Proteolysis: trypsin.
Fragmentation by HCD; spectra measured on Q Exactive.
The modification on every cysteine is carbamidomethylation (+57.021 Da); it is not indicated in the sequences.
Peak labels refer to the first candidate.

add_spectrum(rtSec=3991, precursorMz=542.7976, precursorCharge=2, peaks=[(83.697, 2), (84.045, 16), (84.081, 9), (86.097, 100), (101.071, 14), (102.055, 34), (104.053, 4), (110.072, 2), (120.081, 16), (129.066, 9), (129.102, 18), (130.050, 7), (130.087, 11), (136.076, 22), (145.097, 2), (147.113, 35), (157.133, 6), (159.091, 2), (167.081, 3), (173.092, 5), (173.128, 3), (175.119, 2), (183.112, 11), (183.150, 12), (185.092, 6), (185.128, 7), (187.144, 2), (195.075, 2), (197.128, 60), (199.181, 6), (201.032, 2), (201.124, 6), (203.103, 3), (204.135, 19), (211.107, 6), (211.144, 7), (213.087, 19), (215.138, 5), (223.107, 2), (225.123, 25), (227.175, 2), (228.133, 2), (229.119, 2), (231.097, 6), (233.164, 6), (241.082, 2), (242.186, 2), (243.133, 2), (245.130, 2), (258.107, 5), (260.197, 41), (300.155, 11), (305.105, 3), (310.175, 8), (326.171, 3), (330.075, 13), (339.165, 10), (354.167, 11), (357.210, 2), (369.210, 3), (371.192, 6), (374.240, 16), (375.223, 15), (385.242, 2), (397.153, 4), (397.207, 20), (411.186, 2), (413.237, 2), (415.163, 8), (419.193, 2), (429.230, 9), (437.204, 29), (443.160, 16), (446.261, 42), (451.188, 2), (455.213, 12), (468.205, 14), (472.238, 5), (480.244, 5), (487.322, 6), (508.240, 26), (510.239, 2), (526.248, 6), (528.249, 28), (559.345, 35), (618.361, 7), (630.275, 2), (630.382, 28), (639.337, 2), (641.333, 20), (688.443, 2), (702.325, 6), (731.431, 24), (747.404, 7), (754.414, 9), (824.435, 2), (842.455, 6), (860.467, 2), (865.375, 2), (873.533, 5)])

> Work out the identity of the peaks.
y1 147.113
y2 260.197
y3 375.223
y4 446.261
y5 559.345
y6 630.382
y7 731.431
y8 860.467
b2 225.123
b3 354.167
b4 455.213
b5 526.248
b6 639.337
y1-H2O 129.102
y1-NH3 130.087
y2-H2O 242.186
y3-H2O 357.210
y4-NH3 429.230
y8-H2O 842.455
b4-H2O 437.204
b5-H2O 508.240
a1 84.045
a2 197.128
a3 326.171
int(TA-CO) 145.097
int(AL-CO) 157.133
int(TA) 173.092
int(AL) 185.128
int(DI-CO) 201.124
int(ET-CO) 203.103
int(ET-H2O) 213.087
int(IE-CO) 215.138
int(DI) 229.119
int(ET) 231.097
int(IE) 243.133
int(LAD) 300.155
int(ALAD) 371.192
int(LADI) 413.237
Imm-K-NH3 84.081
Imm-L/I 86.097
Imm-Q 101.071
Imm-E 102.055

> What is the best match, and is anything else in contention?
(pyro)-QIETALADIK, probability 99%

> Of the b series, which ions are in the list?
b2, b3, b4, b5 and b6.

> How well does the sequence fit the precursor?
From the calculated m/z, 542.7979, an error of -0.5 ppm follows.

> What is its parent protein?
3-hydroxyacyl-CoA dehydrogenase (PSYICH_LOCUS10169, A0A9P0D389), residues 38 to 47.